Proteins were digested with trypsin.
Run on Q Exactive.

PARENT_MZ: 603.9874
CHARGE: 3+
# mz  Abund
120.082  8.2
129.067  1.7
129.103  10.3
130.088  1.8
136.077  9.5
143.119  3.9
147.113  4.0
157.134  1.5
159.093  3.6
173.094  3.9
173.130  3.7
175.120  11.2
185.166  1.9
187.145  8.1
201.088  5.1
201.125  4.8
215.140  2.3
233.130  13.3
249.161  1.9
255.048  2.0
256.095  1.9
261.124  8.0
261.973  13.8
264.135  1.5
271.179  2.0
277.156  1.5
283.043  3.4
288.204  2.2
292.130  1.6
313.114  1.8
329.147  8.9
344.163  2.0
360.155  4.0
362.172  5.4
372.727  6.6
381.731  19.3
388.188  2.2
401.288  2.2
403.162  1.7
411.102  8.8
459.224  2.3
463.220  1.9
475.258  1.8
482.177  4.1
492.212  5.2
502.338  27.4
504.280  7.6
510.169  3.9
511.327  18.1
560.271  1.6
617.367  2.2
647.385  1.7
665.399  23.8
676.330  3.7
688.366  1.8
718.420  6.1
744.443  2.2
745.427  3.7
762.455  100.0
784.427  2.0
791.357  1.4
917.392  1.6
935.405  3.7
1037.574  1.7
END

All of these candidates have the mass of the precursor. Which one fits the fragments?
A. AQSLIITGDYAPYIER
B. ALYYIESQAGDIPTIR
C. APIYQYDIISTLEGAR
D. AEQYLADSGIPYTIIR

Answer: D
Count of matched b and y ions: 1 for A, 2 for B, 1 for C and 13 for D.

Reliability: 0.99
Fragment assignments: 136.08 is imm(Y), 173.09 is a2, 175.12 is y1, 187.15 is internal-TI-CO, 201.09 is b2, 215.14 is internal-TI, 233.13 is internal-PY-CO, 249.16 is internal-YL-CO, 261.12 is internal-PY, 264.14 is internal-QY-CO, 271.18 is y2-NH3, 277.16 is internal-YL, 288.20 is y2, 292.13 is internal-QY, 329.15 is b3, 344.16 is internal-PYT-H2O, 362.17 is internal-PYT, 372.73 is y6-H2O^2, 381.73 is y6^2, 401.29 is y3, 463.22 is internal-YLAD, 475.26 is internal-IPYT, 492.21 is b4, 502.34 is y4, 647.39 is y5-H2O, 665.40 is y5, 676.33 is b6, 744.44 is y6-H2O, 745.43 is y6-NH3, 762.46 is y6, 791.36 is b7, 917.39 is b9-H2O, 935.41 is b9